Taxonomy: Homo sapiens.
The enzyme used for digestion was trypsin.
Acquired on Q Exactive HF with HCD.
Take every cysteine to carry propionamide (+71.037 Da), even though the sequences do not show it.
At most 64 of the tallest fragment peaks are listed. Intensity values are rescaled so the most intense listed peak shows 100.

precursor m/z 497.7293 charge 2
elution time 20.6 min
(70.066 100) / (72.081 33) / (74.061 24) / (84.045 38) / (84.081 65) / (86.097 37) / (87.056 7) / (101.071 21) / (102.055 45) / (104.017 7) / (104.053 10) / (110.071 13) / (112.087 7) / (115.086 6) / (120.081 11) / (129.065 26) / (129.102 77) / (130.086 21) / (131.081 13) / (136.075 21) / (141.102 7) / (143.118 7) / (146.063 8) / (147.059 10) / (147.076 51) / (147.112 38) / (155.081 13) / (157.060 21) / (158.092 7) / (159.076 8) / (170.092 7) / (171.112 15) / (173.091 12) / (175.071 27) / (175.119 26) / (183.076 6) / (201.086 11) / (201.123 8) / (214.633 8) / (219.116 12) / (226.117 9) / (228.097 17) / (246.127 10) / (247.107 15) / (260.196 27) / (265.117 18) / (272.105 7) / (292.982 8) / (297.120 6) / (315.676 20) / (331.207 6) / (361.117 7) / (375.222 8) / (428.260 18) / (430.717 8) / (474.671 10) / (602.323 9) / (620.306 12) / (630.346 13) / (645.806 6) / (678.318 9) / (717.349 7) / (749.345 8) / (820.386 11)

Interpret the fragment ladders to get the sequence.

The neutral mass of the precursor (m/z 497.7293, 2+) is 993.444 Da.

y ions in order from the C-terminus, measured from water plus a proton (19.018):
y1 147.112: +128.094 = K
y2 260.196: +113.084 = L/I
y3 375.222: +115.026 = D
y5 620.306: +245.084 = a gap that could be A + C(+71.04), or M + N
y6 749.345: +129.039 = E
y7 820.386: +71.041 = A
Last y ion to MH+: 174.07 = a gap consistent with C(+71.04), or S + S

These steps get as far as [174.07 Da]AE[245.084 Da]DLK, leaving the gaps open. Any L could be I.

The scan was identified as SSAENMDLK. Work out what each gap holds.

174.07 Da is SS, whose residues add up to 174.064.
245.084 Da is NM, whose residues add up to 245.083.
Whole peptide: calculated 993.444 Da, measured 993.444.

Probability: 0.99
Matched peaks:
84.05 → imm E-H2O
84.08 → imm K-NH3
86.10 → imm L/I
87.06 → imm N
102.06 → imm E
104.05 → imm M
129.10 → y1-H2O
130.09 → y1-NH3
147.08 → a2
147.11 → y1
157.06 → b2-H2O
175.07 → b2
228.10 → b3-H2O
260.20 → y2
361.12 → internal NMD
375.22 → y3
620.31 → y5
749.35 → y6
820.39 → y7
Probably co-isolated: TPCVGDKDSSPGVR (3+, m/z 496.91): y1 175.12, y3 331.21, y4 428.26, y6 602.32, y7 717.35